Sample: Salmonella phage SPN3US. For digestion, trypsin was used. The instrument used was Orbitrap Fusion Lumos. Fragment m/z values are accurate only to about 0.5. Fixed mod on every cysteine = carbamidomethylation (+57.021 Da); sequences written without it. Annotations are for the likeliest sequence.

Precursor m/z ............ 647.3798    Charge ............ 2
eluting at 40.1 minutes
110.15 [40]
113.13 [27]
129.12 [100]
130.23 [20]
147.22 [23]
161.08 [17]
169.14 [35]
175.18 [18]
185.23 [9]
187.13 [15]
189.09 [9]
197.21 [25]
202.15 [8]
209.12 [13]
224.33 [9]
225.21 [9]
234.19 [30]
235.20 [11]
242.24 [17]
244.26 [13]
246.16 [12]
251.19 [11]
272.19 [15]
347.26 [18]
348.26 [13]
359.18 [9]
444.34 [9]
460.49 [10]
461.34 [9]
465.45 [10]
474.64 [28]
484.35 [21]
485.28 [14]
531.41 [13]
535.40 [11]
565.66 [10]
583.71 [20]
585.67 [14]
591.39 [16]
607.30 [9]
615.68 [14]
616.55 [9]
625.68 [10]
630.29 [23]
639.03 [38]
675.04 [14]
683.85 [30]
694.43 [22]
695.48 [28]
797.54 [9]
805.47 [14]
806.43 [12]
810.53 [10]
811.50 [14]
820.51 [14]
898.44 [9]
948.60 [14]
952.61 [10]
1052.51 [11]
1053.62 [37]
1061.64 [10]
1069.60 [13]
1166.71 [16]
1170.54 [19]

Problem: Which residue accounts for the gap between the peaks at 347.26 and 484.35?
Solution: A residue mass of 137.06, that of histidine (H), matches the observed gap of 137.09.

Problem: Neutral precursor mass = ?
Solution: It is 1292.745 Da, since (m/z − 1.00728) × 2 gives that value.

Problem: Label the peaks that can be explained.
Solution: 110.15: Imm-H | 129.12: y1-H2O | 147.22: y1 | 225.21: b2-NH3 | 234.19: y2 | 242.24: b2 | 347.26: y3 | 444.34: a4 | 484.35: y4 | 694.43: y6 | 805.47: y7-NH3 | 810.53: b7 | 1052.51: y9

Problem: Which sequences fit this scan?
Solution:
1. KLTEQPLHLSK (secure)

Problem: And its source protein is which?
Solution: Uncharacterized protein (SPN3US_0246, G5DEY9), residues 28 to 38.

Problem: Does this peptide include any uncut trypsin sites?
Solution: Yes, 1; the enzyme did not cut after K1.